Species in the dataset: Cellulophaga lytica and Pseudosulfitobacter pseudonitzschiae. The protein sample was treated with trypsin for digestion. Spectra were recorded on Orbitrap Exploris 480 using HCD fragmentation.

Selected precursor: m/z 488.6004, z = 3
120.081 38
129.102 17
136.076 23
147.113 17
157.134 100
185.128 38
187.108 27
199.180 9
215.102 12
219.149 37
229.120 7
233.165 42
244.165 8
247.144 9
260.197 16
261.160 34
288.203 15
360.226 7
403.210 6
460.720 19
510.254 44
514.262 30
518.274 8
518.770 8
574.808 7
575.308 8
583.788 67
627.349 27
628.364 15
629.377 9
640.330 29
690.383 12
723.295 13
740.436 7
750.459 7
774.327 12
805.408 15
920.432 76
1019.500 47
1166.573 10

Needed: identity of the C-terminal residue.
K, lysine.

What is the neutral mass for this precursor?
(m/z − 1.00728) × 3 = 1462.779 Da.

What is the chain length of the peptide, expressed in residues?
Residues: 13.

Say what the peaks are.
y1 +K (147.11); y3 +NV (360.23); y6 +SDK (690.38); y7 +D (805.41); y7^2 (403.21); y8 +D (920.43); y8^2 (460.72); y9 +V (1019.50); y9^2 (510.25); y10 +F (1166.57); y10^2 (583.79); y11^2 +I (640.33); b2 +AI (185.13); y1-H2O (129.10); a2 (157.13); internal-VD-CO (187.11); internal-VD (215.10); internal-FV-CO (219.15); internal-IF-CO (233.17); internal-FV (247.14); internal-IF (261.16); imm(F) (120.08)

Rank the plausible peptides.
AIIFVDDSDKNVK
Reliability: highly likely

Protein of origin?
Outer membrane protein (Celly_1457, F0RIF3, Cellulophaga lytica), residues 211 to 223.

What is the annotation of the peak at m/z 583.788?
Assignment for m/z 583.788: y10^2, i.e. the last 10 residues (FVDDSDKNVK), charge 2+.